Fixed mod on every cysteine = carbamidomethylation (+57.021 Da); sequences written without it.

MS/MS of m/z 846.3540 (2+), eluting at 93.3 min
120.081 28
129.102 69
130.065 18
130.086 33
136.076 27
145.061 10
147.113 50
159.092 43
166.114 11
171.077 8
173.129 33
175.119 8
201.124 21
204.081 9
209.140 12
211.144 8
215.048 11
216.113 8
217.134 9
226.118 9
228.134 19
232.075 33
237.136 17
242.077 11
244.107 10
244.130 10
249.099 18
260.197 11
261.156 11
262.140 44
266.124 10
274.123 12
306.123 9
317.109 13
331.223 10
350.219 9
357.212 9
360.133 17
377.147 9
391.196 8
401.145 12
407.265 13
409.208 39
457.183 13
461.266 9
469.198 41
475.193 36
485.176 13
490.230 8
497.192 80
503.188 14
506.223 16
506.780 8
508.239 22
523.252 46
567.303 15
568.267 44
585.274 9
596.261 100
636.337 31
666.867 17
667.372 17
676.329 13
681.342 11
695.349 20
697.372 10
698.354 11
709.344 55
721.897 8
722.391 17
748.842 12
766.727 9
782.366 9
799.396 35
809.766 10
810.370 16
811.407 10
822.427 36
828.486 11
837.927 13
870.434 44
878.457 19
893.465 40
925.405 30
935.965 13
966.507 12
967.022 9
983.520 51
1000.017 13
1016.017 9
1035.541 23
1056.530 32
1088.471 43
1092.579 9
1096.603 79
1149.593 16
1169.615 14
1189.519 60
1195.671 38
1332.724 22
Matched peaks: 147.11 y1 +K, 260.20 y2 +L, 407.27 y3 +F, 925.41 y7, 1088.47 y8 +Y, 1189.52 y9 +T, 145.06 b2 +GS, 317.11 b4 +DG, 503.19 b5 +W, 129.10 y1-18, 130.09 y1-17, 242.08 b3-18, 485.18 b5-18, 475.19 a5, 120.08 immonium F, 136.08 immonium Y, 159.09 immonium W
Possible sequences:
#1 GSDGWTYDNECFLK - very high
Elemental formula: C74H102N18O26S | Precursor error: +0.1 ppm | Intensity explained: 23% | Bonds covered: 8 of 13 | Order not shown by the fragments: G1-S2, D3-G4, D8-C11

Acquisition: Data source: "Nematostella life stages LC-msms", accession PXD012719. Source species: Nematostella vectensis. Cleaved with trypsin. Fragmentation was carried out by HCD, with Q Exactive as the instrument.